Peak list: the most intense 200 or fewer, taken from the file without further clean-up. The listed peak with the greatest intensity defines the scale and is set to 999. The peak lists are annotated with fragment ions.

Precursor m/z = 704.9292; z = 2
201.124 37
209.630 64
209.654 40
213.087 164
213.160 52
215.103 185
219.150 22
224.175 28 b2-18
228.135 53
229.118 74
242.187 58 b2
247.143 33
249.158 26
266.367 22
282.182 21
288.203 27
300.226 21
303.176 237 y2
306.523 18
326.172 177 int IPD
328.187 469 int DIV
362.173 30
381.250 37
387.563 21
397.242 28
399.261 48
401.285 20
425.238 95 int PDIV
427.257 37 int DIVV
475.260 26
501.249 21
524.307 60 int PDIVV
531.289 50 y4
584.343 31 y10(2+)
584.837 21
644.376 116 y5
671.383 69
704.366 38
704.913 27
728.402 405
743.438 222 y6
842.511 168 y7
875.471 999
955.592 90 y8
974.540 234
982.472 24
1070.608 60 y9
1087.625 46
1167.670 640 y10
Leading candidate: KIPDIVVIIDQR - almost certain, 99%
Mods: none; Precursor error: -0.8 ppm; Explained intensity: 46%; Cleavages seen: 8 of 11; From protein: Small ribosomal subunit protein uS2 (rpsB, B1XQQ1); Protein positions: 156-167; Observed mass: 1407.844 Da; Residues the ladder does not order: K1-I2, I9-D10, Q11-R12

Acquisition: Species listed for the study: Synechococcus sp. and Picosynechococcus sp. PCC 7002. Cleavage enzyme: trypsin. Instrument = Q Exactive HF-X. Where isotope peaks gave a fragment's charge, it was converted to its singly charged m/z.